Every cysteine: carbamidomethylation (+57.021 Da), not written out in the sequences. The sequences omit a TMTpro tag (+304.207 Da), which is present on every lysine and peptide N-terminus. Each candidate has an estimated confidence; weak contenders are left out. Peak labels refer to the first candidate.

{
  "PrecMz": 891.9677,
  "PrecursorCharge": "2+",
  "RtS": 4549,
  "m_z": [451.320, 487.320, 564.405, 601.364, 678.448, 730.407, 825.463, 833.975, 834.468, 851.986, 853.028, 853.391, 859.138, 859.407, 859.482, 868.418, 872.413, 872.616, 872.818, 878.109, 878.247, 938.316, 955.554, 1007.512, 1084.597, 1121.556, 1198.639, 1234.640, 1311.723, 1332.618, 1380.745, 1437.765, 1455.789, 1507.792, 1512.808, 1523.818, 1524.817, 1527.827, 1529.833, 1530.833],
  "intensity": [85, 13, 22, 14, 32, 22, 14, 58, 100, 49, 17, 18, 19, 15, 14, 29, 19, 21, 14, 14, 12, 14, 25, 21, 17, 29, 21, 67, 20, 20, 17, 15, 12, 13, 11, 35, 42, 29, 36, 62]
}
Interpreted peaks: 451.320 -> y1 +K, 564.405 -> y2 +I, 678.448 -> y3 +N, 955.554 -> y5 +NY, 1084.597 -> y6 +E, 1198.639 -> y7 +N, 1311.723 -> y8 +L, 1332.618 -> b8, 487.320 -> b2-H3PO4, 601.364 -> b3-H3PO4, 730.407 -> b4-H3PO4, 1007.512 -> b6-H3PO4, 1121.556 -> b7-H3PO4, 1234.640 -> b8-H3PO4
Call: S(+79.97)LNENYNIK
Confidence: 99%
Modifications: phosphorylation on S1; Elemental formula: C63[13C]14H126N15[15N]4O26P; Calculated mass: 1781.9210 Da; Bond coverage: 7 of 8; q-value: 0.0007; Source protein: Uncharacterized protein (PF3D7_0504800, C0H4C4); Measured neutral mass: 1781.921 Da

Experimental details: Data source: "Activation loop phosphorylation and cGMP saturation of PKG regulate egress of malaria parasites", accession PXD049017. Sample organism: Plasmodium falciparum 3D7. Sample conditions: strain: 3D7; material: schizonts; treatment: compound 2 for 2 h then washout for 15 min; extract: phosphopeptides (SMOAC TiO2 and Fe-NTA), high pH reversed-phase fraction; tmt mix: PKG-GFP control, pkg T695A and pkg T695E lines (rapamycin treated), 3 biological x 2 technical replicates; fraction: 4. Digestion enzyme: trypsin. Instrument: Orbitrap Eclipse, CID.